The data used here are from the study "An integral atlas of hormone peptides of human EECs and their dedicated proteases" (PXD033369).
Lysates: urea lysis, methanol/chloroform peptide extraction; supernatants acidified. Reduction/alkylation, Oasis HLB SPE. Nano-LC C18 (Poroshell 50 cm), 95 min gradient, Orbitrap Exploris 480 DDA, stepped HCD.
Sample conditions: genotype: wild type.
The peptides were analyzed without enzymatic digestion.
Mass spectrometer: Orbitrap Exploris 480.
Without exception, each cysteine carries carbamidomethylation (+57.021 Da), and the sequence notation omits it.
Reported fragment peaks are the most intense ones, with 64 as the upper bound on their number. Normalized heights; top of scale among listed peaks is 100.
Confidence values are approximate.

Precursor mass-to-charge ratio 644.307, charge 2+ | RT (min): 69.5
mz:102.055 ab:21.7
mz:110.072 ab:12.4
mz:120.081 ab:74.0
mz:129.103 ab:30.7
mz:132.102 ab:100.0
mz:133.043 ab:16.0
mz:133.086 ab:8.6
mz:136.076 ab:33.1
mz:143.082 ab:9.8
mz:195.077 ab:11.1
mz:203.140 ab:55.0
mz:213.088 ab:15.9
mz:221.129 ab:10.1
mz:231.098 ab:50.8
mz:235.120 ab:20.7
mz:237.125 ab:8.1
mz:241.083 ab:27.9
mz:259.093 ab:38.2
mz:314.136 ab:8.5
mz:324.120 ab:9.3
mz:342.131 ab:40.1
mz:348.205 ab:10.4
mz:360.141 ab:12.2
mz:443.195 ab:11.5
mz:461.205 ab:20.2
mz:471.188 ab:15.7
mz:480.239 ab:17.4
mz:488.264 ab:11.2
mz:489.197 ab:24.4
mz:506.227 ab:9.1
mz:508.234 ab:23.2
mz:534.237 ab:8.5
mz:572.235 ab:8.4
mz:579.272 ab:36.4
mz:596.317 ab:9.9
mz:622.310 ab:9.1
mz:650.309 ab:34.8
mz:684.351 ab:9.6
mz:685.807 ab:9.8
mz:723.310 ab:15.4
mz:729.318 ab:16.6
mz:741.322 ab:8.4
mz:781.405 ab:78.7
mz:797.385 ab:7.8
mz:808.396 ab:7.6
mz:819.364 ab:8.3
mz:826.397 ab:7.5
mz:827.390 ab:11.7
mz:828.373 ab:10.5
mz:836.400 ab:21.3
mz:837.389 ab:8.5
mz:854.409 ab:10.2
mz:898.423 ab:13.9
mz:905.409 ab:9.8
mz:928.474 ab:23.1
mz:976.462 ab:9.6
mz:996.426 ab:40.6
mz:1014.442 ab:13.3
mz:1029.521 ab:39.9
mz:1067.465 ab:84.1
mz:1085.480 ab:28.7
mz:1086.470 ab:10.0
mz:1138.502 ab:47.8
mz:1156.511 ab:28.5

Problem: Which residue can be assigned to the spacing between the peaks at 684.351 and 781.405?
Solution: Spacing 97.054 -> proline (P), residue mass 97.053.

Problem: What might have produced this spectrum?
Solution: EETFPHICAAL (confidence 99%)

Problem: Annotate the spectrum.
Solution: a1 (102.055); immonium H (110.072); immonium F (120.081); y1 (132.102); immonium C(cam) (133.043); int AA (143.082); y2 (203.140); a2 (231.098); int PH (235.120); b2-H2O (241.083); b2 (259.093); b3-H2O (342.131); int PHI (348.205); b3 (360.141); b4-H2O (489.197); int PHIC (508.234); b9-H2O 2+ (534.237); int PHICA (579.272); int PHICAA (650.309); y6 (684.351); b6-H2O (723.310); b6 (741.322); y7 (781.405); b7-H2O (836.400); b7 (854.409); y8 (928.474); b8-H2O (996.426); b8 (1014.442); y9 (1029.521); b9-H2O (1067.465); b9 (1085.480); b10-H2O (1138.502); b10 (1156.511)

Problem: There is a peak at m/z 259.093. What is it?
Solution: m/z 259.093 represents b2, namely the first 2 residues (EE), charge 1+.

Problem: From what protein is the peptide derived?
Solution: Mucin-6 (MUC6, Q6W4X9), residues 626 to 636.